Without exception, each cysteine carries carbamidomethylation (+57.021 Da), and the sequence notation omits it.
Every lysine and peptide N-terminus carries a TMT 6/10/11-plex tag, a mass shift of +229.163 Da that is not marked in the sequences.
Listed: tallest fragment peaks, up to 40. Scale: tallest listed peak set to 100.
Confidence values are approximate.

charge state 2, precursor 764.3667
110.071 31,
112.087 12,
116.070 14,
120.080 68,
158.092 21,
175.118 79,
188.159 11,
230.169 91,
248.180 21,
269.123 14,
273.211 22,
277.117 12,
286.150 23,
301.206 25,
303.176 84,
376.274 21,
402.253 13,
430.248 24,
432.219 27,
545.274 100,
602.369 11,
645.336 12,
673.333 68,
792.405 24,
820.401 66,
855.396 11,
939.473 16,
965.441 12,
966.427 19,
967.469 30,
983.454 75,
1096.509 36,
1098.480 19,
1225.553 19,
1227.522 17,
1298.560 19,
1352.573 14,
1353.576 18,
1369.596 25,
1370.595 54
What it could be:
1. AEDQFFEEQR [confident, 99%]
Calculated mass: 1526.7204 Da
Share of listed intensity explained: 80%
Bond coverage: 9 of 9
Protein: EF-hand domain-containing protein (CHLRE_03g203457v5, A0A2K3DZR1)
Residues: 12-21
Protein's organism: Chlamydomonas reinhardtii
Order not fixed by the main ion series: none
Fragment annotation: 112.087 -> immonium R-17, 120.080 -> immonium F, 158.092 -> y1-17, 175.118 -> y1, 230.169 -> tag ion, 273.211 -> a1, 277.117 -> FE internal, 286.150 -> y2-17, 301.206 -> b1, 303.176 -> y2, 402.253 -> a2, 430.248 -> b2, 432.219 -> y3, 545.274 -> b3, 645.336 -> a4, 673.333 -> b4, 792.405 -> a5, 820.401 -> b5, 855.396 -> y6, 939.473 -> a6, 965.441 -> y7-18, 966.427 -> y7-17, 967.469 -> b6, 983.454 -> y7, 1096.509 -> b7, 1098.480 -> y8, 1225.553 -> b8, 1227.522 -> y9

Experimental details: The sample was sourced from Chlamydomonas reinhardtii. Proteins were cut into peptides with trypsin. The technique used to fragment the peptides was HCD.